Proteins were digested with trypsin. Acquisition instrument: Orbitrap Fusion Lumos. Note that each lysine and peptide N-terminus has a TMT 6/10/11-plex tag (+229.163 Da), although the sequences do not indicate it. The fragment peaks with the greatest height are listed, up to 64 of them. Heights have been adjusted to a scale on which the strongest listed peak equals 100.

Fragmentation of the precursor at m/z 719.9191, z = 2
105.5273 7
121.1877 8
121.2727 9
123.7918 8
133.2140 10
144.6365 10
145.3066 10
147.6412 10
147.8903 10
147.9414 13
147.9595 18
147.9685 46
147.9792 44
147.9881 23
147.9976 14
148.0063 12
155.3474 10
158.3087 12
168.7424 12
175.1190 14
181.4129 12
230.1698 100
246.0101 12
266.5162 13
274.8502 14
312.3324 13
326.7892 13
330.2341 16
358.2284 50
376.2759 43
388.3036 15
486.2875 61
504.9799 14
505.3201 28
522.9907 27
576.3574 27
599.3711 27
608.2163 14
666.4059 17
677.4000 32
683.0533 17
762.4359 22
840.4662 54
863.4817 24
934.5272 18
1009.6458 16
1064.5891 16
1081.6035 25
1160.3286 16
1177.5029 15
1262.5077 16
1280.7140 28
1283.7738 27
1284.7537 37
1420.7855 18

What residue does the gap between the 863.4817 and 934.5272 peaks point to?
For a gap of 71.0455, the match is alanine (A), with residue mass 71.0371.

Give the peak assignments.
376.2759 y1 | 505.3201 y2 | 576.3574 y3 | 677.4000 y4 | 840.4662 y5 | 1081.6035 y7 | 358.2284 b1 | 486.2875 b2 | 599.3711 b3 | 762.4359 b4 | 863.4817 b5 | 934.5272 b6 | 1064.5891 y7-NH3 | 330.2341 a1 | 230.1698 intact tag

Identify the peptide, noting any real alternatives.
QQIYTAEK [very high, 99%]

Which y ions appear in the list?
y1, y2, y3, y4, y5 and y7.

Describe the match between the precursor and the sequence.
m/z calculated: 719.9189. Resulting error: +0.2 ppm.